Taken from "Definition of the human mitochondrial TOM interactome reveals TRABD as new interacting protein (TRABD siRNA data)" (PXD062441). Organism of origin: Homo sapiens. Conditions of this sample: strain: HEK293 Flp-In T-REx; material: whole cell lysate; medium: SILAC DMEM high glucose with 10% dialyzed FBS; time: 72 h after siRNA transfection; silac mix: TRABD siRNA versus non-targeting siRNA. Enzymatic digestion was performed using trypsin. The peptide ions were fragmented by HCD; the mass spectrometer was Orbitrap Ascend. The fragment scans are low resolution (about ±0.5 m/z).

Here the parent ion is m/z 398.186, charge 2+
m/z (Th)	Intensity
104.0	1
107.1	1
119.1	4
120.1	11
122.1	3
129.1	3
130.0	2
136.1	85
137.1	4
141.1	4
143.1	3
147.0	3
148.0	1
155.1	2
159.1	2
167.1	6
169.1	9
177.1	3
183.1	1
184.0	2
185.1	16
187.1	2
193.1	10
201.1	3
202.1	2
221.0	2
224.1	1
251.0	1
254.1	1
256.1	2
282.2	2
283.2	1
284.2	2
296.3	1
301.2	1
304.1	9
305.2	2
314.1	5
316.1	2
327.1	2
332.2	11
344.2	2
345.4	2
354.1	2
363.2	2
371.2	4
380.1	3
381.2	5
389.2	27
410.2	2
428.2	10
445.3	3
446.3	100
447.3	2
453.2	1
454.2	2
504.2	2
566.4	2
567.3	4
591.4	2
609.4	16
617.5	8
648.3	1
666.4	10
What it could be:
1. EGYGGFR[+10.0083] (99%)
Molecular formula: C29[13C]6H48N6[15N]4O11 | Explained intensity: 72% | Bond coverage: 4 of 6 | Order not fixed by the main ion series: G4-F6
Peak annotations:
m/z 120.1: imm. F
m/z 136.1: imm. Y
m/z 159.1: a2
m/z 167.1: y1-H2O
m/z 169.1: b2-H2O
m/z 185.1: y1
m/z 187.1: b2
m/z 314.1: y2-H2O
m/z 332.2: y2 or b3-H2O
m/z 371.2: y3-H2O
m/z 389.2: y3 or b4-H2O
m/z 428.2: y4-H2O
m/z 446.3: y4
m/z 447.3: y4 isotope
m/z 609.4: y5
m/z 666.4: y6